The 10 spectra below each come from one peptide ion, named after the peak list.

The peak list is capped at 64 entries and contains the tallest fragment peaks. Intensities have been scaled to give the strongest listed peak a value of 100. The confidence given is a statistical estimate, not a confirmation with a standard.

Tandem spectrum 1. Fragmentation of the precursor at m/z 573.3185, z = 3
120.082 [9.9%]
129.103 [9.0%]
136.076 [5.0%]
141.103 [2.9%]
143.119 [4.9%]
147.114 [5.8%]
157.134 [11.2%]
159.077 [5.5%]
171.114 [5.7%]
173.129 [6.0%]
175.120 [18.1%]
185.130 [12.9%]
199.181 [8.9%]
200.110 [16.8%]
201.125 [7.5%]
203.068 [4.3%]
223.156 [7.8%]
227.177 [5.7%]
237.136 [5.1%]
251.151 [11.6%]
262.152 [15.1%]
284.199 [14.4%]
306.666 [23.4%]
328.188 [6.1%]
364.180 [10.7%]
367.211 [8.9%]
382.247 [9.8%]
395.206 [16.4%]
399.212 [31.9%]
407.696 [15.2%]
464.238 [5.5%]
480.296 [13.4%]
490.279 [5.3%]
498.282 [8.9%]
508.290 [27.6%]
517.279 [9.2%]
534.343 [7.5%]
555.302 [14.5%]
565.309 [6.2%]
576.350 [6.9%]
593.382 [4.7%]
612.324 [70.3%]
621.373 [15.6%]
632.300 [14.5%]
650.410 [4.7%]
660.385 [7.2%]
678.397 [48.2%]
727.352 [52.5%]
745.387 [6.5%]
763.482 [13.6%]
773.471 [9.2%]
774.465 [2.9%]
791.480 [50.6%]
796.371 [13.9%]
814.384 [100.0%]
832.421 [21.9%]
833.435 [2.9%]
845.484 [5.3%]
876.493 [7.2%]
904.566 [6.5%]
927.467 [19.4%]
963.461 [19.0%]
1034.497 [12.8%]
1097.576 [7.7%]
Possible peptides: {"GTVHLIGLLSDGGVHSR": 0.99}
Peak labels: y1 at 175.120 | y2 at 262.152 | y3 at 399.212 | y3++ at 200.110 | y4 at 498.282 | y5 at 555.302 | y6 at 612.324 | y6++ at 306.666 | y7 at 727.352 | y7++ at 364.180 | y8 at 814.384 | y8++ at 407.696 | y9 at 927.467 | y9++ at 464.238 | y11 at 1097.576 | b2 at 159.077 | b4 at 395.206 | b5 at 508.290 | b6 at 621.373 | b7 at 678.397 | b8 at 791.480 | b9 at 904.566 | y8-H2O at 796.371 | b5-H2O at 490.279 | b7-H2O at 660.385 | b8-H2O at 773.471 | a4 at 367.211 | a5 at 480.296 | a6 at 593.382 | a8 at 763.482 | IG-CO internal at 143.119 | IG internal at 171.114 | TV-CO internal at 173.129 | LI-CO internal at 199.181 | TV internal at 201.125 | SD internal at 203.068 | HL-CO internal at 223.156 | LI internal at 227.177 | VH internal at 237.136 | HL internal at 251.151 | LIG internal at 284.199

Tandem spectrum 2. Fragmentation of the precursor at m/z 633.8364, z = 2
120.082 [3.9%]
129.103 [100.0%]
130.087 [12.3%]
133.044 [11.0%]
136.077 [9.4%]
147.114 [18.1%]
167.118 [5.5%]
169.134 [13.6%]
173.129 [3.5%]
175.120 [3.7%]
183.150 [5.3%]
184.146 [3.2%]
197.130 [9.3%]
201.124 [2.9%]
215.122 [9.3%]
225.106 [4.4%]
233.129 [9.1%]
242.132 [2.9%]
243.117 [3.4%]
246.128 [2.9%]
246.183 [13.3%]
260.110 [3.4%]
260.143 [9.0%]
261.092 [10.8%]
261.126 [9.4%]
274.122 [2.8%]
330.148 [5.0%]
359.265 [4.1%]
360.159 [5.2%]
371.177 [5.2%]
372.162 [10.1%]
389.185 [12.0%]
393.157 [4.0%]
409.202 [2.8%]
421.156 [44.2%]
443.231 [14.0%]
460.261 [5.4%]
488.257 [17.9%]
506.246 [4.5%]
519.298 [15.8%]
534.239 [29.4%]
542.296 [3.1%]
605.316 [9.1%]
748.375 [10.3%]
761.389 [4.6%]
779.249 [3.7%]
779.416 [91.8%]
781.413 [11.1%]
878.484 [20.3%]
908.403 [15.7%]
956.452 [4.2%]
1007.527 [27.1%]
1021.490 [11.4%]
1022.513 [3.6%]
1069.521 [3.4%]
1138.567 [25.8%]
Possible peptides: {"KMEVPYC[Carbamidomethyl]IVK": 0.99}
Peak labels: y1 at 147.114 | y2 at 246.183 | y3 at 359.265 | y4 at 519.298 | y6 at 779.416 | y7 at 878.484 | y8 at 1007.527 | y9 at 1138.567 | b2 at 260.143 | b3 at 389.185 | b4 at 488.257 | b6 at 748.375 | b7 at 908.403 | b8 at 1021.490 | y1-H2O at 129.103 | y1-NH3 at 130.087 | b2-H2O at 242.132 | b2-NH3 at 243.117 | b3-H2O at 371.177 | b3-NH3 at 372.162 | a4 at 460.261 | VP-CO internal at 169.134 | VP internal at 197.130 | PY-CO internal at 233.129 | C[Carbamidomethyl]I-CO internal at 246.128 | ME internal at 261.092 | PY internal at 261.126 | C[Carbamidomethyl]I internal at 274.122 | MEV internal at 360.159 | PYC[Carbamidomethyl] internal at 421.156 | PYC[Carbamidomethyl]I internal at 534.239 | imm(C(cam)) at 133.044 | imm(Y) at 136.077

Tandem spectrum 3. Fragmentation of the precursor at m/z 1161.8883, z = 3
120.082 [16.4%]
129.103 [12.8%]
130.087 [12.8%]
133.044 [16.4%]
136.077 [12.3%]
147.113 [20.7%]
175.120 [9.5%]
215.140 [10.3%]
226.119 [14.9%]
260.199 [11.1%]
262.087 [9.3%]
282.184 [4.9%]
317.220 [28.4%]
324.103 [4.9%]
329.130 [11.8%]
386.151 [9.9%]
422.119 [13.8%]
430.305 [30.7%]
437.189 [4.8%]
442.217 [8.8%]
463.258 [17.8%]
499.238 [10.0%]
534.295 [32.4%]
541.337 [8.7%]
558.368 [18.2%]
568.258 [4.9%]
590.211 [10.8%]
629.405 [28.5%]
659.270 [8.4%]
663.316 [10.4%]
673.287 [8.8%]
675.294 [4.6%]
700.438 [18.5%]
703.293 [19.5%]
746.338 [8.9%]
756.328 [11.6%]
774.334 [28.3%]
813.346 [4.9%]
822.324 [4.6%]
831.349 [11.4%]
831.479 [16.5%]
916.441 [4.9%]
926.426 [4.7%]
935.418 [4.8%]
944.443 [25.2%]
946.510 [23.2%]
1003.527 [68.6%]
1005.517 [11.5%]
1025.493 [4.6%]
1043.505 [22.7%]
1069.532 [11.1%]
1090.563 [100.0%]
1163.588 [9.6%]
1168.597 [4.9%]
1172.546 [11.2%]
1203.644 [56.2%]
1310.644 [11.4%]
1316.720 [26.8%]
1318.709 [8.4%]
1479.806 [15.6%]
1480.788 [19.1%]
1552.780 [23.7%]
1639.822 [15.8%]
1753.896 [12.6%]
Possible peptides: {"TC[Carbamidomethyl]C[Carbamidomethyl]PALAGLVESSPQC[Carbamidomethyl]LC[Carbamidomethyl]YLLSGDMAAQLGIK": 0.99}
Peak labels: y1 at 147.113 | y2 at 260.199 | y3 at 317.220 | y4 at 430.305 | y5 at 558.368 | y6 at 629.405 | y7 at 700.438 | y8 at 831.479 | y9 at 946.510 | y10 at 1003.527 | y11 at 1090.563 | y12 at 1203.644 | y13 at 1316.720 | y14 at 1479.806 | y15 at 1639.822 | y19++ at 1069.532 | b2 at 262.087 | b3 at 422.119 | b5 at 590.211 | b6 at 703.293 | b7 at 774.334 | b8 at 831.349 | b9 at 944.443 | b10 at 1043.505 | b11 at 1172.546 | y1-H2O at 129.103 | y1-NH3 at 130.087 | y5-NH3 at 541.337 | b7-H2O at 756.328 | b8-H2O at 813.346 | b9-H2O at 926.426 | b10-H2O at 1025.493 | a6 at 675.294 | a7 at 746.338 | a9 at 916.441 | PQ internal at 226.119 | PAL internal at 282.184 | C[Carbamidomethyl]Y internal at 324.103 | C[Carbamidomethyl]PA internal at 329.130 | PQC[Carbamidomethyl] internal at 386.151 | LC[Carbamidomethyl]Y internal at 437.189 | C[Carbamidomethyl]PAL internal at 442.217 | PQC[Carbamidomethyl]L internal at 499.238 | PQC[Carbamidomethyl]LC[Carbamidomethyl] internal at 659.270 | imm(C(cam)) at 133.044 | imm(Y) at 136.077

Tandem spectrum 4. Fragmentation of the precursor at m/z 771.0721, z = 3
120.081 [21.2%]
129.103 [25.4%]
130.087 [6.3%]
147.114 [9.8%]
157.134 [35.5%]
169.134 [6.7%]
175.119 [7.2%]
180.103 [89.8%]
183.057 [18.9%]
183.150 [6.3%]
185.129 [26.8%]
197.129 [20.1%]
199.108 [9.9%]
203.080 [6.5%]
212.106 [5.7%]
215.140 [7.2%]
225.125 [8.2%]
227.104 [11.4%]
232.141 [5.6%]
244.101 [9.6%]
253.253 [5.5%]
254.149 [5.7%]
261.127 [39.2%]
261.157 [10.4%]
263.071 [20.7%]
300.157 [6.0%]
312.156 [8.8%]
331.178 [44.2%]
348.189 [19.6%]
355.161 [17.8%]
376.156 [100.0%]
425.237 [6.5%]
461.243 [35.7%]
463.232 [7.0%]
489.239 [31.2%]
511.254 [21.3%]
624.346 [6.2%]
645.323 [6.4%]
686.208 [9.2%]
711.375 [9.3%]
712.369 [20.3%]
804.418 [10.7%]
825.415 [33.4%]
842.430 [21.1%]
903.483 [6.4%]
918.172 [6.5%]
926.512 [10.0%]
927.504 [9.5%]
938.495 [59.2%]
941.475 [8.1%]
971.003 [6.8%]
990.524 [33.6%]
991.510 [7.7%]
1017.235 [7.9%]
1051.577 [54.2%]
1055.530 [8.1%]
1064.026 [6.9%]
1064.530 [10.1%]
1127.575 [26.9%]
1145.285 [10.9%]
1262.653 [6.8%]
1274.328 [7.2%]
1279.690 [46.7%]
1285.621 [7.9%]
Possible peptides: {"ALADSGLSLDQIHSVELVGSGSR": 0.90}
Peak labels: y1 at 175.119 | y5 at 463.232 | y8 at 804.418 | y9 at 903.483 | y10 at 990.524 | y11 at 1127.575 | y16++ at 842.430 | y18++ at 927.504 | y19++ at 971.003 | y21++ at 1064.026 | b2 at 185.129 | y21-NH3++ at 1055.530 | a2 at 157.134 | y21++ isotope at 1064.530

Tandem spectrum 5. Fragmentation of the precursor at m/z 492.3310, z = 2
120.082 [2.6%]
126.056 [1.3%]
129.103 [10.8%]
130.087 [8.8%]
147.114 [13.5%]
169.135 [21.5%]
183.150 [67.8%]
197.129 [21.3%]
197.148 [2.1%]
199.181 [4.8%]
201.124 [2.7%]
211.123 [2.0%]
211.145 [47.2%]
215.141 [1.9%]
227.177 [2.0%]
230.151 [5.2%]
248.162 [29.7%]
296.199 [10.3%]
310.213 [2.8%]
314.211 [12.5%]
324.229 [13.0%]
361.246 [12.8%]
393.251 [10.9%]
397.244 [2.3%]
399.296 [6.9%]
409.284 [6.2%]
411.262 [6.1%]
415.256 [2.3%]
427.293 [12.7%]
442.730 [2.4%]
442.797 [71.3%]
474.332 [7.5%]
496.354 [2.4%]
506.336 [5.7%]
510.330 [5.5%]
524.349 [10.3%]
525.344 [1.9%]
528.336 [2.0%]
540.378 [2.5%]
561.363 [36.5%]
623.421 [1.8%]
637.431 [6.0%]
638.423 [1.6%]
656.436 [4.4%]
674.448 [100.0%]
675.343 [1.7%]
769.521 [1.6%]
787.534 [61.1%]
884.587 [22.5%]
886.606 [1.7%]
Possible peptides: {"VPLLSLITK": 0.99}
Peak labels: y1 at 147.114 | y2 at 248.162 | y3 at 361.246 | y4 at 474.332 | y5 at 561.363 | y6 at 674.448 | y7 at 787.534 | y8 at 884.587 | y8++ at 442.797 | b2 at 197.129 | b3 at 310.213 | b5 at 510.330 | b6 at 623.421 | y1-H2O at 129.103 | y1-NH3 at 130.087 | y2-H2O at 230.151 | y6-H2O at 656.436 | y7-H2O at 769.521 | a2 at 169.135 | PL-CO internal at 183.150 | LL-CO internal at 199.181 | LS internal at 201.124 | PL internal at 211.145 | IT internal at 215.141 | LL internal at 227.177 | LLS-H2O internal at 296.199 | LLS internal at 314.211 | PLL internal at 324.229 | PLLS internal at 411.262 | SLIT internal at 415.256 | LLSL internal at 427.293 | PLLSL internal at 524.349 | PLLSLI internal at 637.431

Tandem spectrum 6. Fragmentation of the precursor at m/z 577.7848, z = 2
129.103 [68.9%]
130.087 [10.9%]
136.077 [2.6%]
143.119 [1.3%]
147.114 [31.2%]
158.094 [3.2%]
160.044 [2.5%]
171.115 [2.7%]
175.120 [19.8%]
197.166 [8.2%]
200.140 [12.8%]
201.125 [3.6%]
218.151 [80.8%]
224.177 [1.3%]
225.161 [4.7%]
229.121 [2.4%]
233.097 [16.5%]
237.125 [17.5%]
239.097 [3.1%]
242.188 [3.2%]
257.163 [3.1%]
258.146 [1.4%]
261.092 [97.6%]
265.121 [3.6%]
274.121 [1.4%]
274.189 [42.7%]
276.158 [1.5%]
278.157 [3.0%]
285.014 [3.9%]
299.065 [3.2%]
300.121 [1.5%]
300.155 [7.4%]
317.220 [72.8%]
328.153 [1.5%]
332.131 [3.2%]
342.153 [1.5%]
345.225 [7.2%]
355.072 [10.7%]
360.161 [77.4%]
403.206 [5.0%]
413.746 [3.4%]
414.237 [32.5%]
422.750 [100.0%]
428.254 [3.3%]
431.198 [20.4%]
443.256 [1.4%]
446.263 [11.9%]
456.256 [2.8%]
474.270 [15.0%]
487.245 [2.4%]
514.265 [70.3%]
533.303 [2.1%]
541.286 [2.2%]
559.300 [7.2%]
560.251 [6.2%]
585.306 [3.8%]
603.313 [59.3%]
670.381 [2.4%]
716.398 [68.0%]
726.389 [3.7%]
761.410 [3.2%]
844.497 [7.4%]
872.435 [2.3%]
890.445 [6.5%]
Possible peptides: {"TYEEVKEEK": 0.90}
Peak labels: y1 at 147.114 | y2 at 276.158 | y4 at 533.303 | y6 at 761.410 | b2 at 265.121 | y1-H2O at 129.103 | y1-NH3 at 130.087 | y2-H2O at 258.146 | a2 at 237.125 | imm(Y) at 136.077

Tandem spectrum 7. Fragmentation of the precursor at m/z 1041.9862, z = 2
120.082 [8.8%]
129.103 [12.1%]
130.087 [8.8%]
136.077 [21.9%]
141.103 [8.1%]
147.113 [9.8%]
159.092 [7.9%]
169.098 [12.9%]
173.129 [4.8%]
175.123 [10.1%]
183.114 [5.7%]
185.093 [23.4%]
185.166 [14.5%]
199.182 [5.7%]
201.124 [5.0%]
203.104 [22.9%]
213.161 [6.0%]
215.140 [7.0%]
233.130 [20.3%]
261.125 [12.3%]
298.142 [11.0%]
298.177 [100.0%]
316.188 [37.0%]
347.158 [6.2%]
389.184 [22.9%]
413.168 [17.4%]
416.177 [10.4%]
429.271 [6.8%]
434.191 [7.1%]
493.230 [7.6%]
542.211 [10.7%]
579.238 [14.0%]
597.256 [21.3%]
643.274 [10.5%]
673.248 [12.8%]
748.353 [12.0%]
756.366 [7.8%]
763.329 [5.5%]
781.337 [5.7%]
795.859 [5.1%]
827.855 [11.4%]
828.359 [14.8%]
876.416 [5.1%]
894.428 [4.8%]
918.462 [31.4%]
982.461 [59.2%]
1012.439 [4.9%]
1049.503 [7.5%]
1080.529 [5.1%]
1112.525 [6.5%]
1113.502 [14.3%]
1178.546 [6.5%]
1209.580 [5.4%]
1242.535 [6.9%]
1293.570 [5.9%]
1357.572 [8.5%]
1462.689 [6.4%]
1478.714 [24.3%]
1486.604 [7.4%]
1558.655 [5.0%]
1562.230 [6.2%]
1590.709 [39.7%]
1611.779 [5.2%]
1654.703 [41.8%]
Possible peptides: {"TTILPAEDEMPEIM[Oxidation]DSFK": 0.99}
Protein match: Glutamate--glyoxylate aminotransferase 1 (GGAT1, Q9LR30)
Peak labels: y1 at 147.113 | y5 at 643.274 | y6 at 756.366 | y8 at 982.461 | y9 at 1113.502 | y10 at 1242.535 | y11 at 1357.572 | y12 at 1486.604 | y14 at 1654.703 | y14++ at 827.855 | b2 at 203.104 | b3 at 316.188 | b4 at 429.271 | y1-H2O at 129.103 | y1-NH3 at 130.087 | y8-CH4SO at 918.462 | y9-CH4SO at 1049.503 | y10-CH4SO at 1178.546 | y11-CH4SO at 1293.570 | y14-CH4SO at 1590.709 | y14-CH4SO++ at 795.859 | b2-H2O at 185.093 | b3-H2O at 298.177 | PA-CO internal at 141.103 | PA internal at 169.098 | TI internal at 215.140 | PAE internal at 298.142 | PAED internal at 413.168 | PAEDE internal at 542.211 | PAEDEM internal at 673.248 | imm(F) at 120.082 | y14++ isotope at 828.359

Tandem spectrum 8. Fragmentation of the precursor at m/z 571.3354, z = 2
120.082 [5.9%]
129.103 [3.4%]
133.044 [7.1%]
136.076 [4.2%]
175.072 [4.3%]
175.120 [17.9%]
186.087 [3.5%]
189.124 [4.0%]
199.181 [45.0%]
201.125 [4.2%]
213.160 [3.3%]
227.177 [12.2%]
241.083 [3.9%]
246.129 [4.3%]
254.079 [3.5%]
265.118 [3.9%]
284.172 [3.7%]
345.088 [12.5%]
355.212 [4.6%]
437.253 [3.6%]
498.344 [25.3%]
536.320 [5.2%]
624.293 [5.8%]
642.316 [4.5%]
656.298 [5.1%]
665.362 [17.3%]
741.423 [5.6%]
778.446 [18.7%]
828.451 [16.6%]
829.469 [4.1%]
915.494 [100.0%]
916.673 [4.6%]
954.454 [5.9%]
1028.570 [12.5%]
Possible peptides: {"ILSSNEPILR": 0.99}
Peak labels: y1 at 175.120 | y4 at 498.344 | y6 at 741.423 | y7 at 828.451 | y8 at 915.494 | y9 at 1028.570 | b2 at 227.177 | a2 at 199.181 | SS internal at 175.072 | LS internal at 201.125

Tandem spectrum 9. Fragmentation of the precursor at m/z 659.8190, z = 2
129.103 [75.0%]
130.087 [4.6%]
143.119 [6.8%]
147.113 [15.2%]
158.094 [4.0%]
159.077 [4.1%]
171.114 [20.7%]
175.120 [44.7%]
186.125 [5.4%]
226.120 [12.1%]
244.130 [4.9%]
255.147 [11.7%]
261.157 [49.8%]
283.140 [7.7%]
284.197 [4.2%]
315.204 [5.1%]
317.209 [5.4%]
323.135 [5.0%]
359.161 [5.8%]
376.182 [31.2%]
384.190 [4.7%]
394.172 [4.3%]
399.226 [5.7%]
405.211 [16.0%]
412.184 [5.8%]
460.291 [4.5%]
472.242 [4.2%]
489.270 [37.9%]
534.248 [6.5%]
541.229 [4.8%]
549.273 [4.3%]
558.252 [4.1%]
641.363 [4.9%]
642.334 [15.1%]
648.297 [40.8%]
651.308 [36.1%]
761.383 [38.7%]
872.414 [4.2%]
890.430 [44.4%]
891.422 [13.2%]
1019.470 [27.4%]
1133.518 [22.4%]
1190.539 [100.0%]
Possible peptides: {"KGNEEINETER": 0.99}
Peak labels: y1 at 175.120 | y3 at 405.211 | y4 at 534.248 | y5 at 648.297 | y6 at 761.383 | y7 at 890.430 | y8 at 1019.470 | y9 at 1133.518 | y10 at 1190.539 | b2 at 186.125 | b5 at 558.252 | y1-NH3 at 158.094 | y7-H2O at 872.414 | b3-NH3 at 283.140 | b4-NH3 at 412.184 | b5-NH3 at 541.229 | b7-H2O++ at 384.190 | p-NH3++ at 651.308

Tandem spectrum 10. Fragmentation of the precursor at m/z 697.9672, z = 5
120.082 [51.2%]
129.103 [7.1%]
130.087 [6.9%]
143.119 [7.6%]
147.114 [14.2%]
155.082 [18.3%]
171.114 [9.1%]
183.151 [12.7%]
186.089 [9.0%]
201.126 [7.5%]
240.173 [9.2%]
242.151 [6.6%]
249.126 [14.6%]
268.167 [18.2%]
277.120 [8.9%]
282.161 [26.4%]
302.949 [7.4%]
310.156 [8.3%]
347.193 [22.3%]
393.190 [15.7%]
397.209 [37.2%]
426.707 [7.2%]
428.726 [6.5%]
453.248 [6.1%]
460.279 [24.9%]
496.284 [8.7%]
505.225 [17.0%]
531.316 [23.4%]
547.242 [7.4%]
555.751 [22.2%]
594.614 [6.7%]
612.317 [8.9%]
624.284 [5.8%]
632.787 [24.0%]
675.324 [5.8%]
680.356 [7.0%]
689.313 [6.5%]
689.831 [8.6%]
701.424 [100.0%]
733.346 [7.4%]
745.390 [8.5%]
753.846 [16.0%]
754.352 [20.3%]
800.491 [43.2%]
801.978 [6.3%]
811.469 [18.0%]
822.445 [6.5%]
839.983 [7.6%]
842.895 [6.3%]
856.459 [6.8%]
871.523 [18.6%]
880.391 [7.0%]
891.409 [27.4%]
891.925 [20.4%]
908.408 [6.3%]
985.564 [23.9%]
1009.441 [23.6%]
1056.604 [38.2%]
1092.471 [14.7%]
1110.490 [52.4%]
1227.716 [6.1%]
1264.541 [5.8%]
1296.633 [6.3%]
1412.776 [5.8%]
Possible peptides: {"TPGHPENFETPGIEVTTGPLGQGIANAVGLALAEK": 0.99}
Peak labels: y1 at 147.114 | y3 at 347.193 | y4 at 460.279 | y5 at 531.316 | y7 at 701.424 | y8 at 800.491 | y9 at 871.523 | y10 at 985.564 | y11 at 1056.604 | y17++ at 811.469 | y18++ at 839.983 | b4 at 393.190 | b8 at 880.391 | b9 at 1009.441 | b9++ at 505.225 | b10 at 1110.490 | b10++ at 555.751 | b12++ at 632.787 | b14++ at 753.846 | y1-H2O at 129.103 | y1-NH3 at 130.087 | b10-H2O at 1092.471 | b10-NH3++ at 547.242 | a2 at 171.114 | PG internal at 155.082 | GQ internal at 186.089 | VT internal at 201.126 | GIA internal at 242.151 | FE-CO internal at 249.126 | PGI internal at 268.167 | FE internal at 277.120 | PGIE internal at 397.209 | PLGQG internal at 453.248 | imm(F) at 120.082 | b14++ isotope at 754.352

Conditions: Sample species: Arabidopsis thaliana. Soluble proteins from ground 6 DAS seedlings in HEPES buffer, short SDS-PAGE, in-gel trypsin digestion; nanoLC on a 40 cm C18 column, 60 min gradient, Q Exactive HF DDA (top 30). Digestion enzyme: trypsin.